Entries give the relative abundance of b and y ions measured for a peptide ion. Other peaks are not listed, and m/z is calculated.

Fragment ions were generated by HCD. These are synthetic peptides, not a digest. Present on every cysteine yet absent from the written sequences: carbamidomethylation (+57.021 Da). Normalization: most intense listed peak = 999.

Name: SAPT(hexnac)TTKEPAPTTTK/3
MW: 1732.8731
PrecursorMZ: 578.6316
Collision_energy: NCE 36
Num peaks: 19
147.113 110 y1+
159.076 210 b2+
248.160 220 y2+
256.129 60 b3+
274.158 40 y5++
349.208 190 y3+
358.203 20 y7++
450.256 70 y4+
486.772 30 y9++
537.295 10 y10++
547.309 629 y5+
587.819 150 y11++
618.346 80 y6+
715.398 999 y7+
788.409 10 y13++
844.441 300 y8+
972.536 260 y9+
1073.584 220 y10+
1174.631 180 y11+

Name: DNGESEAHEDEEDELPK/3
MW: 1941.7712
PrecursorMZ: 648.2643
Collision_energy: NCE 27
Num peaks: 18
230.077 170 b2+
244.166 220 y2+
287.099 50 b3+
357.250 20 y3+
416.141 10 b4+
486.292 50 y4+
601.319 40 y5+
620.770 120 y10++
656.289 170 y11++
720.810 140 y12++
730.362 40 y6+
764.326 999 y13++
828.847 130 y14++
857.358 909 y15++
859.404 40 y7+
974.431 50 y8+
1103.474 60 y9+
1240.533 10 y10+

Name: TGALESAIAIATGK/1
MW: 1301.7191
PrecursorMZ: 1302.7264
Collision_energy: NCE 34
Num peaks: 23
147.113 64 y1+
159.076 64 b2+
204.134 161 y2+
230.114 365 b3+
305.182 387 y3+
343.198 451 b4+
376.219 537 y4+
472.240 548 b5+
489.303 494 y5+
559.272 226 b6+
560.340 956 y6+
630.309 999 b7+
673.424 290 y7+
743.393 623 b8+
744.461 161 y8+
814.430 902 b9+
831.493 193 y9+
927.515 193 b10+
960.536 75 y10+
998.552 75 b11+
1073.620 43 y11+
1099.599 43 b12+
1201.679 21 y13+

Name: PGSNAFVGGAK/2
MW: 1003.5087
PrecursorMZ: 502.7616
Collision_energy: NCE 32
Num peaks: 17
147.113 260 y1+
155.081 350 b2+
218.150 70 y2+
242.114 150 b3+
275.171 100 y3+
332.193 460 y4+
356.156 70 b4+
427.194 90 b5+
431.261 280 y5+
574.262 70 b6+
578.330 410 y6+
649.367 280 y7+
673.330 40 b7+
763.410 160 y8+
787.373 10 b9+
850.442 420 y9+
907.463 999 y10+

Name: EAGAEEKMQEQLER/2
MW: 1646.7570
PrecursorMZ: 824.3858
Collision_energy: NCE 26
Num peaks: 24
175.119 312 y1+
258.108 187 b3+
304.162 125 y2+
329.146 125 b4+
417.246 187 y3+
458.188 187 b5+
531.274 125 y8++
545.304 312 y4+
587.231 250 b6+
595.795 125 y9++
660.317 125 y10++
674.347 312 y5+
695.835 187 y11++
715.326 187 b7+
724.346 812 y12++
759.865 624 y13++
802.405 624 y6+
846.366 250 b8+
933.446 999 y7+
974.425 62 b9+
1061.541 562 y8+
1103.467 125 b10+
1190.583 375 y9+
1319.626 250 y10+

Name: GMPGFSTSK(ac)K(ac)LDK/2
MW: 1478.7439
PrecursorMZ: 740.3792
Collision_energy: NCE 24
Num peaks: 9
262.140 10 y2+
490.212 20 b5+
646.348 999 y11++
802.467 20 y6+
903.515 20 y7+
990.547 50 y8+
1137.615 20 y9+
1194.636 20 y10+
1291.689 40 y11+

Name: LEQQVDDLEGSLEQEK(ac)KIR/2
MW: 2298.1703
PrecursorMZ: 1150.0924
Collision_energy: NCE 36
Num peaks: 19
175.119 270 y1+
243.134 360 b2+
288.203 80 y2+
371.193 370 b3+
416.298 190 y3+
499.251 180 b4+
586.404 300 y4+
598.320 70 b5+
715.446 140 y5+
843.505 370 y6+
972.547 320 y7+
1085.631 190 y8+
1172.663 270 y9+
1229.685 999 y10+
1358.727 819 y11+
1471.812 380 y12+
1586.838 230 y13+
1701.865 330 y14+
1800.934 120 y15+

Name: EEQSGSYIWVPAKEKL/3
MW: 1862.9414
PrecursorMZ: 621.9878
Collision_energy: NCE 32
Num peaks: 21
132.102 20 y1+
259.092 70 b2+
260.197 70 y2+
343.216 270 y6++
387.151 30 b3+
389.239 40 y3+
392.750 40 y7++
485.790 30 y8++
517.334 80 y4+
542.332 40 y9++
588.372 60 y5+
623.863 30 y10++
685.424 999 y6+
695.890 40 y12++
739.406 60 y13++
781.300 30 b7+
784.493 200 y7+
803.435 10 y14++
894.384 40 b8+
970.572 220 y8+
1083.656 50 y9+

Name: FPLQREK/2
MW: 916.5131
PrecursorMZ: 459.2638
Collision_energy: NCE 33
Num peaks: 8
147.113 60 y1+
245.128 80 b2+
337.203 50 y5++
385.730 999 y6++
432.257 30 y3+
560.315 350 y4+
673.399 609 y5+
770.452 370 y6+